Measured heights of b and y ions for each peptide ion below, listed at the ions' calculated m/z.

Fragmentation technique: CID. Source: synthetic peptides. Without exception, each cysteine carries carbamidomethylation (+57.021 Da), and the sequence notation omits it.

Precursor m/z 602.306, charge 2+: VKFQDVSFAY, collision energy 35
Mz 182.081 Int 80 [y1]
Mz 228.171 Int 20 [b2]
Mz 253.118 Int 90 [y2]
Mz 400.187 Int 30 [y3]
Mz 487.219 Int 999 [y4]
Mz 503.298 Int 90 [b4]
Mz 511.769 Int 220 [b9^2]
Mz 552.772 Int 50 [y9^2]
Mz 586.287 Int 30 [y5]
Mz 618.325 Int 30 [b5]
Mz 701.314 Int 50 [y6]
Mz 717.393 Int 290 [b6]
Mz 804.425 Int 50 [b7]
Mz 951.493 Int 110 [b8]
Mz 976.441 Int 60 [y8]
Mz 1022.531 Int 220 [b9]

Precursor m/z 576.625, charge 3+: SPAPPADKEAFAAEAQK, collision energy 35
Mz 185.092 Int 40 [b2]
Mz 238.129 Int 30 [y4^2]
Mz 256.129 Int 120 [b3]
Mz 346.208 Int 20 [y3]
Mz 353.182 Int 20 [b4]
Mz 382.701 Int 50 [y7^2]
Mz 418.219 Int 20 [y8^2]
Mz 447.222 Int 20 [b9^2]
Mz 475.251 Int 30 [y4]
Mz 482.740 Int 50 [y9^2]
Mz 521.272 Int 230 [b6]
Mz 546.288 Int 110 [y5]
Mz 556.275 Int 60 [b11^2]
Mz 591.793 Int 30 [b12^2]
Mz 617.325 Int 100 [y6]
Mz 627.312 Int 10 [b13^2]
Mz 636.299 Int 10 [b7]
Mz 688.346 Int 310 [y13^2]
Mz 691.833 Int 20 [b14^2]
Mz 727.352 Int 20 [b15^2]
Mz 736.873 Int 999 [y14^2]
Mz 764.394 Int 80 [y7]
Mz 772.391 Int 310 [y15^2]
Mz 835.431 Int 30 [y8]
Mz 964.473 Int 20 [y9]

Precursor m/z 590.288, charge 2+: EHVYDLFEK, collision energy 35
Mz 267.109 Int 211 [b2]
Mz 276.155 Int 38 [y2]
Mz 366.177 Int 192 [b3]
Mz 423.224 Int 135 [y3]
Mz 525.766 Int 77 [y8^2]
Mz 536.308 Int 346 [y4]
Mz 644.267 Int 77 [b5]
Mz 651.335 Int 365 [y5]
Mz 757.352 Int 19 [b6]
Mz 814.398 Int 999 [y6]
Mz 904.420 Int 19 [b7]
Mz 913.467 Int 826 [y7]
Mz 1033.463 Int 58 [b8]

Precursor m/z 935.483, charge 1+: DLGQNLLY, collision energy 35
Mz 522.292 Int 10 [y4]
Mz 528.241 Int 40 [b5]
Mz 641.325 Int 320 [b6]
Mz 650.351 Int 10 [y5]
Mz 707.372 Int 40 [y6]
Mz 754.409 Int 999 [b7]

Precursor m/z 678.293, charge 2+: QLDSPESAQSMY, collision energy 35
Mz 313.122 Int 129 [y2]
Mz 357.177 Int 97 [b3]
Mz 400.154 Int 451 [y3]
Mz 444.209 Int 258 [b4]
Mz 528.212 Int 483 [y4]
Mz 541.262 Int 32 [b5]
Mz 599.249 Int 258 [y5]
Mz 686.281 Int 97 [y6]
Mz 757.336 Int 226 [b7]
Mz 828.373 Int 516 [b8]
Mz 912.377 Int 322 [y8]
Mz 956.432 Int 999 [b9]
Mz 999.409 Int 226 [y9]
Mz 1043.464 Int 322 [b10]
Mz 1114.436 Int 32 [y10]
Mz 1174.505 Int 451 [b11]

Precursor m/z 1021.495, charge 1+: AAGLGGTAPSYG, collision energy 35
Mz 423.187 Int 500 [y4]
Mz 494.225 Int 278 [y5]
Mz 528.278 Int 111 [b7]
Mz 595.272 Int 28 [y6]
Mz 599.315 Int 999 [b8]
Mz 652.294 Int 111 [y7]
Mz 696.367 Int 28 [b9]
Mz 709.315 Int 305 [y8]
Mz 783.400 Int 222 [b10]
Mz 822.399 Int 83 [y9]
Mz 879.421 Int 389 [y10]
Mz 946.463 Int 971 [b11]
Mz 950.458 Int 28 [y11]

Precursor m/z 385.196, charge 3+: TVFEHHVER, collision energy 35
Mz 201.123 Int 80 [b2]
Mz 339.178 Int 50 [y5^2]
Mz 403.230 Int 20 [y3]
Mz 477.234 Int 999 [b4]
Mz 526.767 Int 20 [y8^2]

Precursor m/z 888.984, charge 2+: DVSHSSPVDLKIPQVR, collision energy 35
Mz 439.194 Int 100 [b4]
Mz 499.299 Int 999 [y4]
Mz 526.226 Int 130 [b5]
Mz 582.859 Int 30 [y10^2]
Mz 612.383 Int 310 [y5]
Mz 613.258 Int 200 [b6]
Mz 626.375 Int 30 [y11^2]
Mz 669.891 Int 60 [y12^2]
Mz 688.364 Int 10 [b13^2]
Mz 710.310 Int 40 [b7]
Mz 738.420 Int 210 [y13^2]
Mz 740.478 Int 180 [y6]
Mz 781.936 Int 340 [y14^2]
Mz 801.928 Int 20 [b15^2]
Mz 809.379 Int 100 [b8]
Mz 831.470 Int 230 [y15^2]
Mz 853.562 Int 989 [y7]
Mz 924.406 Int 619 [b9]
Mz 968.589 Int 120 [y8]
Mz 1037.490 Int 140 [b10]
Mz 1067.657 Int 30 [y9]
Mz 1164.710 Int 719 [y10]
Mz 1165.585 Int 529 [b11]
Mz 1251.742 Int 390 [y11]
Mz 1278.669 Int 220 [b12]
Mz 1338.774 Int 290 [y12]
Mz 1602.849 Int 40 [b15]

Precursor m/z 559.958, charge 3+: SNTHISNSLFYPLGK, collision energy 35
Mz 362.705 Int 130 [y6^2]
Mz 414.271 Int 120 [y4]
Mz 419.247 Int 40 [y7^2]
Mz 421.194 Int 50 [b8^2]
Mz 462.763 Int 10 [y8^2]
Mz 477.736 Int 470 [b9^2]
Mz 519.785 Int 10 [y9^2]
Mz 551.270 Int 130 [b10^2]
Mz 553.273 Int 10 [b5]
Mz 577.334 Int 280 [y5]
Mz 619.843 Int 20 [y11^2]
Mz 632.801 Int 60 [b11^2]
Mz 724.403 Int 999 [y6]
Mz 737.870 Int 10 [b13^2]
Mz 738.896 Int 20 [y13^2]
Mz 754.348 Int 20 [b7]
Mz 837.487 Int 40 [y7]
Mz 841.380 Int 110 [b8]
Mz 954.464 Int 80 [b9]

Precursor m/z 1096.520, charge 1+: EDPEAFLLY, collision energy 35
Mz 542.209 Int 10 [b5]
Mz 689.278 Int 130 [b6]
Mz 802.362 Int 420 [b7]
Mz 852.450 Int 80 [y7]
Mz 915.446 Int 999 [b8]

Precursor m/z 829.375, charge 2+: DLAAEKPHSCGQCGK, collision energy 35
Mz 300.155 Int 80 [b3]
Mz 364.165 Int 80 [y3]
Mz 371.193 Int 70 [b4]
Mz 500.235 Int 100 [b5]
Mz 549.245 Int 50 [y5]
Mz 579.761 Int 90 [y10^2]
Mz 628.330 Int 20 [b6]
Mz 644.282 Int 20 [y11^2]
Mz 647.796 Int 10 [b12^2]
Mz 679.801 Int 120 [y12^2]
Mz 709.276 Int 100 [y6]
Mz 715.319 Int 120 [y13^2]
Mz 725.383 Int 20 [b7]
Mz 727.811 Int 30 [b13^2]
Mz 756.322 Int 30 [b14^2]
Mz 771.861 Int 300 [y14^2]
Mz 796.308 Int 220 [y7]
Mz 862.442 Int 80 [b8]
Mz 933.367 Int 80 [y8]
Mz 949.474 Int 30 [b9]
Mz 1030.419 Int 999 [y9]
Mz 1109.504 Int 30 [b10]
Mz 1158.514 Int 150 [y10]
Mz 1166.526 Int 20 [b11]
Mz 1287.557 Int 60 [y11]
Mz 1294.584 Int 50 [b12]
Mz 1358.594 Int 30 [y12]

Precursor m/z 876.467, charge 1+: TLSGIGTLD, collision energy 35
Mz 359.193 Int 32 [b4]
Mz 405.198 Int 64 [y4]
Mz 472.277 Int 322 [b5]
Mz 518.282 Int 161 [y5]
Mz 529.298 Int 290 [b6]
Mz 575.304 Int 419 [y6]
Mz 630.346 Int 387 [b7]
Mz 662.336 Int 999 [y7]
Mz 743.430 Int 935 [b8]

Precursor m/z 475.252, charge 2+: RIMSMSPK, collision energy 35
Mz 147.113 Int 40 [y1]
Mz 244.166 Int 350 [y2]
Mz 331.198 Int 90 [y3]
Mz 353.672 Int 20 [b6^2]
Mz 401.233 Int 50 [b3]
Mz 402.199 Int 30 [b7^2]
Mz 488.265 Int 30 [b4]
Mz 549.270 Int 30 [y5]
Mz 619.305 Int 180 [b5]
Mz 680.311 Int 30 [y6]
Mz 706.337 Int 999 [b6]
Mz 793.395 Int 40 [y7]
Mz 803.390 Int 50 [b7]